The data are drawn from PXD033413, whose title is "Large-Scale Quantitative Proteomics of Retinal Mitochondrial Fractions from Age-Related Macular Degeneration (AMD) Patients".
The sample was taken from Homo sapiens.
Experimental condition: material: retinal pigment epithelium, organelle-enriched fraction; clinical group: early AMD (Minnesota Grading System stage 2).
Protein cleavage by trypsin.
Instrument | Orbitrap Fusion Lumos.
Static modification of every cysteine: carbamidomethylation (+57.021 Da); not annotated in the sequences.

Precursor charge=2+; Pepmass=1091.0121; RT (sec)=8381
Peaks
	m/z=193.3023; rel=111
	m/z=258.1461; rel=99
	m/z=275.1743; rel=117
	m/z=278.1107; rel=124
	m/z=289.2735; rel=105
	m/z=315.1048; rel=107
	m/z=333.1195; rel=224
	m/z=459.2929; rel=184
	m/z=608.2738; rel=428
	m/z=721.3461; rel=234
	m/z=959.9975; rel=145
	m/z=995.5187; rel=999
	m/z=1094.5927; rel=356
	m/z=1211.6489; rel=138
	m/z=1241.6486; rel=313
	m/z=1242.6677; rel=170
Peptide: MSNYDTDLFVPYFEAIQK
Confidence in the match: fairly high
Precursor error: -1.8 ppm | Bond coverage: 6 of 17 | From protein: Alanine--tRNA ligase, cytoplasmic (AARS1, P49588) | Position in protein: 255-272 | Protein's organism: Homo sapiens
Ion assignments: 995.52 is y8; 608.27 is internal-PYFEA; 1094.59 is y9; 1241.65 is y10; 333.12 is b3; 459.29 is y4; 275.17 is y2; 258.15 is y2-NH3